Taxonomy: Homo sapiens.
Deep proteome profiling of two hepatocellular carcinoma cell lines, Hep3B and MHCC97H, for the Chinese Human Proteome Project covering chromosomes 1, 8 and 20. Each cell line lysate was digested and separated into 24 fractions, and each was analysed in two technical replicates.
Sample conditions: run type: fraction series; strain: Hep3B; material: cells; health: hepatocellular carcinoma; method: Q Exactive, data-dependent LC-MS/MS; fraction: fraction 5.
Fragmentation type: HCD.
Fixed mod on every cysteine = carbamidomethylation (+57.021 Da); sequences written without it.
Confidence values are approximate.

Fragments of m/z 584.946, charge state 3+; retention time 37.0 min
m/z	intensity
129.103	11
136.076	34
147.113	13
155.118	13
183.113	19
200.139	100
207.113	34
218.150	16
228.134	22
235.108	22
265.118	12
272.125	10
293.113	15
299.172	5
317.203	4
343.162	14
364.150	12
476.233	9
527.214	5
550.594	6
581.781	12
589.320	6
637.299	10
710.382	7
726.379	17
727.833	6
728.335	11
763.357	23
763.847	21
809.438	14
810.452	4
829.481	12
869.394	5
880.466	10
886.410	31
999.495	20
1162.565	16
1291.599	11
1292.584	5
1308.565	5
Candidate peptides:
1. NIAYEYLCHLEEAK, probability 99%
PTMs: only the fixed ones
Calculated monoisotopic mass: 1751.8189 Da
Explained intensity: 74%
Source protein: Ras GTPase-activating-like protein IQGAP2 (IQGAP2, Q13576)
Protein positions: 35-48
Stretches of unproven order: N1-I2
Ions assigned:
200.139	a2
136.076	immonium Y
207.113	internal AY-CO
886.410	y7
763.357	y12++
235.108	internal AY
228.134	b2
999.495	y8
726.379	y6
218.150	y2
1162.565	y9
293.113	internal YE
147.113	y1
364.150	internal AYE
581.781	y9++
265.118	internal YE-CO
1291.599	y10
129.103	y1-H2O
637.299	y10-H2O++
476.233	y4
727.833	y11++
589.320	y5
299.172	b3
527.214	internal AYEY